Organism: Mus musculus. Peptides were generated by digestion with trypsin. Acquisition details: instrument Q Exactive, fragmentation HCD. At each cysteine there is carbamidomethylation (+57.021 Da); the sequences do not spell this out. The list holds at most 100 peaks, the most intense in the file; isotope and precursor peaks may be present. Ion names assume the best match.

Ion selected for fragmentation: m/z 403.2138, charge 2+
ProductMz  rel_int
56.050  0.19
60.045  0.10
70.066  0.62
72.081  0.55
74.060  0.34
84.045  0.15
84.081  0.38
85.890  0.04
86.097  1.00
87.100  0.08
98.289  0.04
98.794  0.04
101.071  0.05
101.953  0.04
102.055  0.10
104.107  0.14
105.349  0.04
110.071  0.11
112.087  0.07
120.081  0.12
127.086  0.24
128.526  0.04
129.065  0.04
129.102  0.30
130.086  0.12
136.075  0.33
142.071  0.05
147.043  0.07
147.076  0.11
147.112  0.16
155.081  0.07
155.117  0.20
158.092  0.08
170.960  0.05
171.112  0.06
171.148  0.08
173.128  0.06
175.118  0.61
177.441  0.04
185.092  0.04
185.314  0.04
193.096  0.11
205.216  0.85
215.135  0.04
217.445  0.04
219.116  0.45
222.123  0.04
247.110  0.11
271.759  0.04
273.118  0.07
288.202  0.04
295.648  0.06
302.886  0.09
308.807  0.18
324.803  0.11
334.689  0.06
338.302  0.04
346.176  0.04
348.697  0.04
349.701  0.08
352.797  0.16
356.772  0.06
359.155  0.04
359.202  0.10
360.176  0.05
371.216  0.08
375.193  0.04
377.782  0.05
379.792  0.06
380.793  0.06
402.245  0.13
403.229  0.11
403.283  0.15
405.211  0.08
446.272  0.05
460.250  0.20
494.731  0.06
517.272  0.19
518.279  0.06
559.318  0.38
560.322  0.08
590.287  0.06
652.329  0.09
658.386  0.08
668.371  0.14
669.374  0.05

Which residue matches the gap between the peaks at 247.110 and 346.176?
A gap of 99.066 fits valine (V), residue mass 99.068.

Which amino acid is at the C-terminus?
Arginine (R).

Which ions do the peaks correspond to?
{"72.08": "imm(V)", "112.09": "imm(R-17)", "158.09": "y1-17", "175.12": "y1", "219.12": "a2", "247.11": "b2", "273.12": "y2-17", "346.18": "b3", "371.22": "precursor-64^2", "460.25": "y4", "559.32": "y5", "560.32": "y5 13C", "658.39": "y6"}

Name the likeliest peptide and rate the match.
M(+15.99)VVAVDR [very likely]

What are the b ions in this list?
b2 and b3.

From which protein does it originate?
Myosin light chain kinase 3 (Mylk3, Q3UIZ8), residues 120 to 126.

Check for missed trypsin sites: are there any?
Missed cleavages: none.

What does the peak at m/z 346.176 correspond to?
The peak at m/z 346.176 comes from b3, that is, the first 3 residues (MVV), charge 1+.